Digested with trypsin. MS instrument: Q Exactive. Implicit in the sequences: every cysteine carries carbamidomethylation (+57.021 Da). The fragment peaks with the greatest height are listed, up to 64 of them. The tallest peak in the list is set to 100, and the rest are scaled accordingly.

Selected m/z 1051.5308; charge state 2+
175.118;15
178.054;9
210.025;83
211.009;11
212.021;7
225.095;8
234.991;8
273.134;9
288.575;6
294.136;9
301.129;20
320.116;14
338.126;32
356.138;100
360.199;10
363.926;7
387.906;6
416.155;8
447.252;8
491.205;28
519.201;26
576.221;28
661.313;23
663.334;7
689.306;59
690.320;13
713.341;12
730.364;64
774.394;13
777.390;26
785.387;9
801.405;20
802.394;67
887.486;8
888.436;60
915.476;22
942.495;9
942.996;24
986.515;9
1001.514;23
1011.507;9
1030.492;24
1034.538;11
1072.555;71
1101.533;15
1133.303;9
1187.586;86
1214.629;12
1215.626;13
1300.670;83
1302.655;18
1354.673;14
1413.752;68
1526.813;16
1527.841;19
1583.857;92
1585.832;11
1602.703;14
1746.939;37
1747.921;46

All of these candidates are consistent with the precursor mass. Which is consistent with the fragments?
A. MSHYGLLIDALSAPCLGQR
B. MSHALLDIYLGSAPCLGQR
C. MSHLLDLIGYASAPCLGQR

Option: A; peptide: MSHYGLLIDALSAPCLGQR. Matched b and y ions per candidate: 22 for A, 9 for B and 9 for C.

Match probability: 99%
Fragment ions: 175.12: y1, 273.13: internal-HY-28, 301.13: internal-HY, 338.13: b3-18, 356.14: b3, 360.20: y3, 491.21: a4, 519.20: b4, 576.22: b5, 661.31: a6, 689.31: b6, 713.34: y6-17, 730.36: y6, 774.39: a7, 801.41: y7, 802.39: b7, 887.49: a8, 888.44: y8, 915.48: b8, 942.50: y17^2, 1001.51: y9, 1030.49: b9, 1072.56: y10, 1101.53: b10, 1187.59: y11, 1214.63: b11, 1215.63: b11 M+1, 1300.67: y12, 1354.67: b13-18, 1413.75: y13, 1583.86: y15, 1746.94: y16